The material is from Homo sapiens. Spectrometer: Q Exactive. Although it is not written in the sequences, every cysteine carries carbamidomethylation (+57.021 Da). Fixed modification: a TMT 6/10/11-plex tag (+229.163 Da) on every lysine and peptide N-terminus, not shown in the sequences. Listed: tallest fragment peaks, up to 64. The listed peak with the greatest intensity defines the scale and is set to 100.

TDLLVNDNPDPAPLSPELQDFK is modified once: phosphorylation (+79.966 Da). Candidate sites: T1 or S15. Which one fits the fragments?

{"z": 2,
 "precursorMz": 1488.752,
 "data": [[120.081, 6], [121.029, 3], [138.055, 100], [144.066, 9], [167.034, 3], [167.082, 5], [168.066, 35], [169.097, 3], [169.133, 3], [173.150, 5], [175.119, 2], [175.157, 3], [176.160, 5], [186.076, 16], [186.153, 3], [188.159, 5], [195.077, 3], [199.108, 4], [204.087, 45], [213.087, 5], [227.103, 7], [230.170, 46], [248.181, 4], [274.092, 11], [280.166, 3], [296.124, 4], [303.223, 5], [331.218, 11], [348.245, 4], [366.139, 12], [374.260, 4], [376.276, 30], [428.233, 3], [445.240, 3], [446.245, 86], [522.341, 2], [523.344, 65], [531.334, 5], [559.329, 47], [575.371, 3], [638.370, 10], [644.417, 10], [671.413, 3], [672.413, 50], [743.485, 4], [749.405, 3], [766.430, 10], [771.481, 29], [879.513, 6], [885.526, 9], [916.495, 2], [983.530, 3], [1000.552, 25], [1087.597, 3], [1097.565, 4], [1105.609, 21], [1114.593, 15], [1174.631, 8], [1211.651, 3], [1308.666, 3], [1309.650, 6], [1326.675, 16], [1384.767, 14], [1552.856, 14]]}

S15, not T1, is consistent with b2 at 446.245, b3 at 559.329 and b4 at 672.413. The modification lies on S15, hence TDLLVNDNPDPAPLS(ph)PELQDFK.

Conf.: firm, 99%
Fragment matches:
120.081	immonium F
169.097	int PA
199.108	int PE-CO
213.087	int PD
227.103	int PE
230.170	intact tag
303.223	a1
331.218	b1
376.276	y1
428.233	b2-H2O
446.245	b2
523.344	y2
531.334	a3
559.329	b3
638.370	y3
644.417	a4
672.413	b4
743.485	a5
749.405	y4-NH3
766.430	y4
771.481	b5
879.513	y5
885.526	b6
983.530	b7-NH3
1000.552	b7
1087.597	y7-H2O
1097.565	b8-NH3
1105.609	y7
1114.593	b8
1174.631	y8-H3PO4
1211.651	b9
1308.666	b10-H2O
1309.650	b10-NH3
1326.675	b10
1384.767	y10-H3PO4
1552.856	y12-H3PO4